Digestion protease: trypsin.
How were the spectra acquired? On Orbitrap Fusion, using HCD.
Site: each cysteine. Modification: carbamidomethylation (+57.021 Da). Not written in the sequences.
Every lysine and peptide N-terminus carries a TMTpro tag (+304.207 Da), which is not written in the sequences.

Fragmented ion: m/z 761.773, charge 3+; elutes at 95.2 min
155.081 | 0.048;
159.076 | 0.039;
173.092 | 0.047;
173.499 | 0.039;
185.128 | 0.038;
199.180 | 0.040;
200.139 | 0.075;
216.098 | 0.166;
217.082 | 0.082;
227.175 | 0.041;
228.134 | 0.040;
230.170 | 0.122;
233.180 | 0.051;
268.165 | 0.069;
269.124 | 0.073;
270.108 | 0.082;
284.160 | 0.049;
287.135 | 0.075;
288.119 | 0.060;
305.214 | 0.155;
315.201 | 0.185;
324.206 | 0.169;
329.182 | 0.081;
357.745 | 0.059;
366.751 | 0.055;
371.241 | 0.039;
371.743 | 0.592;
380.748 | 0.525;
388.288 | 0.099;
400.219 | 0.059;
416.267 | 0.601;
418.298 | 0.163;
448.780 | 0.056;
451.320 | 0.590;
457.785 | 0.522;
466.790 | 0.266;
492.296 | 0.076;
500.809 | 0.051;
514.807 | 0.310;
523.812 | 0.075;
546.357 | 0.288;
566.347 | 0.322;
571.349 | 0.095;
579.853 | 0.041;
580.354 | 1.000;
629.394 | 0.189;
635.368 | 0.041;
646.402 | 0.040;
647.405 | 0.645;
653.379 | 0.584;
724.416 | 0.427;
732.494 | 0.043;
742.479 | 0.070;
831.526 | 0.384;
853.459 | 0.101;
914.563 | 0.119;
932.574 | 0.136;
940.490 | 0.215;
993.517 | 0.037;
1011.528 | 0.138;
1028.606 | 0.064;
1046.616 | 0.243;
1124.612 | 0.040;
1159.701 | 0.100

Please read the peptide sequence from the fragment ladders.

Precursor m/z 761.773 at 3+ works out to 2282.297 Da neutral mass.

From a start of water plus a proton (19.018), the y ions read from the C-terminal end:
y1 451.320: +432.302 = K(+304.21)
y2 566.347: +115.027 = D
y3 653.379: +87.032 = S
y4 724.416: +71.037 = A
y5 853.459: +129.043 = E
y6 940.490: +87.031 = S
y7 1011.528: +71.038 = A
y8 1124.612: +113.084 = L/I
How far from the last y ion to MH+? 1158.69 = unidentified residues

Starting from a proton (1.007), the b series reads from the N-terminus:
b1 418.298: +417.291 = L/I with the terminal +304.21
b2 546.357: +128.059 = Q
b3 647.405: +101.048 = T
b5 831.526: +184.121 = possibly A + L/I (order not shown)
b6 932.574: +101.048 = T
b7 1046.616: +114.042 = N
b8 1159.701: +113.085 = L/I

That gives LQT[184.121]TNLLASEASDK; these steps do not settle the rest. Read L as L or I.

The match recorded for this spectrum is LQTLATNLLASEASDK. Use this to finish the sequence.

184.121: LA, 184.121 by calculation
Peptide mass: 2282.298 Da (calculated).

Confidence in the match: secure, 99%
Ions assigned:
mz,ion
451.320,y1
566.347,y2
653.379,y3
724.416,y4
853.459,y5
940.490,y6
1011.528,y7
1124.612,y8
418.298,b1
546.357,b2
647.405,b3
831.526,b5
932.574,b6
1046.616,b7
1159.701,b8
635.368,y3-H2O
993.517,y7-H2O
629.394,b3-H2O
742.479,b4-H2O
914.563,b6-H2O
1028.606,b7-H2O
155.081,AT-H2O internal
159.076,AS internal
173.092,AT internal
185.128,LA internal
199.180,LL-CO internal
200.139,NL-CO internal
216.098,TN internal
217.082,SE internal
227.175,LL internal
228.134,NL internal
269.124,ATN-H2O internal
270.108,ASE-H2O internal
287.135,ATN internal
288.119,ASE internal
329.182,TNL internal
400.219,LATN internal
305.214,intact tag